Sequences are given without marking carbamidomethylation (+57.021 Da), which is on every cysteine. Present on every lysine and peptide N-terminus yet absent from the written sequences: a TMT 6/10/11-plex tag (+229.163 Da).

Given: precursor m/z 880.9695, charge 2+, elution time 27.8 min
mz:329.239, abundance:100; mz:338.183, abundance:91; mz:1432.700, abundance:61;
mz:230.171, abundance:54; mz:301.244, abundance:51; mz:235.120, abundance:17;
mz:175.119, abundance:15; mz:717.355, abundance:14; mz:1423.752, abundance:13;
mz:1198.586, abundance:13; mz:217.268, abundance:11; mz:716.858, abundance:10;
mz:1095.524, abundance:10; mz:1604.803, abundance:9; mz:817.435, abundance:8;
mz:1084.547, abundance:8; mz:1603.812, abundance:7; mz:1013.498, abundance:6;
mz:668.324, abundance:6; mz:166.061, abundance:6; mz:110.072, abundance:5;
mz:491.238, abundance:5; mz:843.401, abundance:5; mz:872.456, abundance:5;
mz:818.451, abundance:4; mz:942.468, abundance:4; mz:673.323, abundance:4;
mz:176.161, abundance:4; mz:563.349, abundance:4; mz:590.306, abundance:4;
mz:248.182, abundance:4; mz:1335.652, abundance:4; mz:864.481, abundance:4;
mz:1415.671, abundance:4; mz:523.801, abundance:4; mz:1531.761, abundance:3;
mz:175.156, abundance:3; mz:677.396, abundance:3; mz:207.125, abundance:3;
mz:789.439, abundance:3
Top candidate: VPHNAAVQVYDYR
Reliability: 0.99
Modified residues: only the fixed ones
Precursor error: +2.0 ppm
Share of listed intensity explained: 86%
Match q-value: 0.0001
Source protein: Major vault protein (Mvp, Q62667)
Position in protein: 462-474
Taxon: Rattus norvegicus
Neutral mass: 1759.924 Da
Order not fixed by the main ion series: V9-D11
Explained peaks:
| m/z | ion |
|---|---|
| 110.07 | imm(H) |
| 175.12 | y1 |
| 207.13 | internal-PH-28 |
| 230.17 | whole tag |
| 235.12 | internal-PH |
| 301.24 | a1 |
| 329.24 | b1 |
| 338.18 | y2 |
| 491.24 | internal-PHNAA |
| 523.80 | b8^2 |
| 563.35 | b3 |
| 590.31 | internal-PHNAAV |
| 668.32 | y11^2 |
| 677.40 | b4 |
| 716.86 | y12^2 |
| 717.36 | y12^2 M+1 |
| 843.40 | y6 |
| 872.46 | precursor-17^2 |
| 942.47 | y7 |
| 1013.50 | y8 |
| 1084.55 | y9 |
| 1198.59 | y10 |
| 1335.65 | y11 |
| 1415.67 | y12-17 |
| 1423.75 | b11 |
| 1432.70 | y12 |

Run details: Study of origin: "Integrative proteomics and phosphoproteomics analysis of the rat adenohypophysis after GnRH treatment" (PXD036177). This sample is of Rattus norvegicus origin. Conditions of this sample: material: adenohypophysis; multiplexed conditions: negative control and GnRH (gonadorelin) treated. Digestion protease: trypsin. The fragmentation method was HCD, and the measurements were made on Q Exactive HF.